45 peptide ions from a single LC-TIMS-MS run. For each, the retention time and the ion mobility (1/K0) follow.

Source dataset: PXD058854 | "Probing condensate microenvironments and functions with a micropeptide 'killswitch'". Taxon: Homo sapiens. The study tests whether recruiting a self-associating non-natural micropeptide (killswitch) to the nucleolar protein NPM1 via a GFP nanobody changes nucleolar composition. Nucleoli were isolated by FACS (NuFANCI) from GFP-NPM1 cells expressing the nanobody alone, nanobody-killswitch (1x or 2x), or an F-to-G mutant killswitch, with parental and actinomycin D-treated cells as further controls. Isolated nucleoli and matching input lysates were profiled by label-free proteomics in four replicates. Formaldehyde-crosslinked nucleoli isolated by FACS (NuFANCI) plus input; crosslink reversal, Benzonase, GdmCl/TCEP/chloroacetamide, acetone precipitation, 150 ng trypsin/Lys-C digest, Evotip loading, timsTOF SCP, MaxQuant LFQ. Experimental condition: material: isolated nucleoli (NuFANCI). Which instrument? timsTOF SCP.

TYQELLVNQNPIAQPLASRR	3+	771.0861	40.2	0.925
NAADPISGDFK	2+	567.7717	26.3	0.851
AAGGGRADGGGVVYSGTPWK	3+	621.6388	27.4	0.903
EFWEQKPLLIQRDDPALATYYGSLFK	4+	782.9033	53.9	1.009
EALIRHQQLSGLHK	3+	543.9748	17.9	0.819
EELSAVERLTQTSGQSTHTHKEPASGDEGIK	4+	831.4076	26.5	1.007
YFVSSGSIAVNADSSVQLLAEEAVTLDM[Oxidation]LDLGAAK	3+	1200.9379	63.3	1.339
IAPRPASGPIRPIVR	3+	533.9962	23.0	0.881
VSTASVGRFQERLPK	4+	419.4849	25.0	0.748
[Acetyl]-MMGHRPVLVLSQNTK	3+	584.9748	35.5	0.839
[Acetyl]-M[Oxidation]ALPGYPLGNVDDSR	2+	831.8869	31.7	1.037
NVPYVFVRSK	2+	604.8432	28.8	0.929
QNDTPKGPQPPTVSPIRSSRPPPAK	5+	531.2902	20.6	0.872
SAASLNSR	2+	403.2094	11.1	0.727
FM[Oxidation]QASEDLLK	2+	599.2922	27.8	0.921
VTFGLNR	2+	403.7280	26.0	0.759
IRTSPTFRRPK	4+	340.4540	12.7	0.655
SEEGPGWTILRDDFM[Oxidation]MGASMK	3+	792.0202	49.8	0.911
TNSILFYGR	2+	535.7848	34.4	0.847
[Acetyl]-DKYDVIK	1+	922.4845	26.6	1.015
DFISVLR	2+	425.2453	40.8	0.774
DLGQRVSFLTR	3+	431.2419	33.2	0.742
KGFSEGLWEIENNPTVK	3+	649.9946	39.4	0.824
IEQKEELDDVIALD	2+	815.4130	41.0	1.052
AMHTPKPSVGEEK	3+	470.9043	13.2	0.825
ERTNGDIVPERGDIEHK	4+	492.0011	16.2	0.774
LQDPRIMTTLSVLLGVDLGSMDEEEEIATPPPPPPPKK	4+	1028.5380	62.5	1.145
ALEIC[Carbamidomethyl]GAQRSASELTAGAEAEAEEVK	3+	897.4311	40.5	1.110
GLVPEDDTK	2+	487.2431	18.8	0.807
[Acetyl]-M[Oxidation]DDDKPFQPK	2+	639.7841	18.2	0.939
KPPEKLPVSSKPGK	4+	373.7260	12.5	0.720
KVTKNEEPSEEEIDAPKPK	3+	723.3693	14.9	0.944
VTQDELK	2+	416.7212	12.4	0.757
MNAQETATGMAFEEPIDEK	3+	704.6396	36.1	0.964
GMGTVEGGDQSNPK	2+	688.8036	13.1	0.920
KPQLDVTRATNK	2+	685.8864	13.9	0.963
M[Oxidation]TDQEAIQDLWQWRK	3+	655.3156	44.6	0.908
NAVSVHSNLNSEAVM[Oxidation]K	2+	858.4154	23.4	1.105
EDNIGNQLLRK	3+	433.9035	24.4	0.735
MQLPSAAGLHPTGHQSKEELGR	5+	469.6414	26.3	0.811
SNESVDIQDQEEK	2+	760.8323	16.2	0.988
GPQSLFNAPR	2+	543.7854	29.2	0.851
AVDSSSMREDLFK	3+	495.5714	29.3	0.769
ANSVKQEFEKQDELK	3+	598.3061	18.9	0.870
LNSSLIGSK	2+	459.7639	28.0	0.786